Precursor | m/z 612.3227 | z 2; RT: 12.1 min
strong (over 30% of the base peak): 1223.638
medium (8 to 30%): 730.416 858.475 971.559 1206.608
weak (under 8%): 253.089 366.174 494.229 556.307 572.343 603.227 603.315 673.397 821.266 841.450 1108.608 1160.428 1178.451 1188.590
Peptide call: DHLQGTGQLVR [0.99]
Matched intensity: 86%
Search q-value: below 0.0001
Protein: Imidazole glycerol phosphate synthase hisHF (PDIGIT_LOCUS7626, A0A9W4XN40)
Species: Periconia digitata
Observed mass: 1222.631 Da
Stretches of unproven order: G7-R11
What each peak is: 572.343 y5; 673.397 y6; 730.416 y7; 858.475 y8; 971.559 y9; 1108.608 y10; 253.089 b2; 366.174 b3; 494.229 b4; 841.450 y8-17; 603.315 precursor-18^2; 1223.638 precursor

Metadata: The biological source of the sample is Periconia digitata. Conditions of this sample: strain: Y3 (CNCM I-4278); material: mycelium. Proteolysis was carried out with trypsin. Note that the instrument was timsTOF Pro.